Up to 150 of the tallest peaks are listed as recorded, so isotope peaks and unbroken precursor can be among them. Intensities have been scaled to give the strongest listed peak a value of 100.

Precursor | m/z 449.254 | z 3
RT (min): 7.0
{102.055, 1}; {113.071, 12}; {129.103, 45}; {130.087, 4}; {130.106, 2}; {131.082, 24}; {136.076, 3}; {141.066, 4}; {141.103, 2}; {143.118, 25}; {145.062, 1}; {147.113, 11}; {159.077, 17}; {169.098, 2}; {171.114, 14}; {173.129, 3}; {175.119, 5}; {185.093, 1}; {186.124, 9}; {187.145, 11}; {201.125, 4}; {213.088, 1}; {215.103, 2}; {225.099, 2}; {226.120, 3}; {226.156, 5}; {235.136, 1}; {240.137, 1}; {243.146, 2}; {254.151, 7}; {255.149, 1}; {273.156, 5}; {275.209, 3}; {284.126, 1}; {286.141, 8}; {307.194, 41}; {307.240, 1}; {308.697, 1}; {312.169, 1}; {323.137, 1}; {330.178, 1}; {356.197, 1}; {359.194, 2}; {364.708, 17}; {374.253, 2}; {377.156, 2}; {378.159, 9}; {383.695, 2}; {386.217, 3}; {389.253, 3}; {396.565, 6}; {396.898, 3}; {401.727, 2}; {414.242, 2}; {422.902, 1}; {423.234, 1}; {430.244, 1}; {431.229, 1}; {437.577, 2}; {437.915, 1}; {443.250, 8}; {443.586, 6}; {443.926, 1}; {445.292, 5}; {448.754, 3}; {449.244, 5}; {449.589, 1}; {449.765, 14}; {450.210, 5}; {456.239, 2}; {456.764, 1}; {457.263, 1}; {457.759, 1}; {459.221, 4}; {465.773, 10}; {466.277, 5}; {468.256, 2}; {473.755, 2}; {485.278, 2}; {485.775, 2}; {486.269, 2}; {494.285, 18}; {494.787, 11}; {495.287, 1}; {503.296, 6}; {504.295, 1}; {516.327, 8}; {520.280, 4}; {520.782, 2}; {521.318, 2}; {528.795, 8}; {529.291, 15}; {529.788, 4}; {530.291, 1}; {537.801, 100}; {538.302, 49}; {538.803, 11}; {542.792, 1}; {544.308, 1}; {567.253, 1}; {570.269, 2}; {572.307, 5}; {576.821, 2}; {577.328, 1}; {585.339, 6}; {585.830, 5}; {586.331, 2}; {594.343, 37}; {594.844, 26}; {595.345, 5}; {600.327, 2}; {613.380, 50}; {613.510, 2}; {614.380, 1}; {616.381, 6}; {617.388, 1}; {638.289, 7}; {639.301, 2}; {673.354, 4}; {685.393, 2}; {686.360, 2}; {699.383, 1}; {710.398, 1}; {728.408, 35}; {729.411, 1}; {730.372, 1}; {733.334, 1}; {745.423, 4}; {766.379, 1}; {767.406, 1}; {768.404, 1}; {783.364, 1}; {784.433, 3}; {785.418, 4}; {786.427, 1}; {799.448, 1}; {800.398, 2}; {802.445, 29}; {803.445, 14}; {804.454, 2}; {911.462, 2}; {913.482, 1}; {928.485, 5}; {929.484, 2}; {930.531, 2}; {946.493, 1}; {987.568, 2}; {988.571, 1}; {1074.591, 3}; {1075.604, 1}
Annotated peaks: nothing assigned
Ranking: no reliable match

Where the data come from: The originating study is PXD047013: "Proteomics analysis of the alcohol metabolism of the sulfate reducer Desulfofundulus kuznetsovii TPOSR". Species: Desulfofundulus sp. TPOSR. Conditions of this sample: strain: TPOSR (DSM 110707); genome: GCF_011393055.1; material: cells; treatment: lactate (20 mM) as electron donor; time: mid-exponential phase. The proteins had been digested by trypsin. Data were collected with HCD fragmentation on Orbitrap Exploris 480.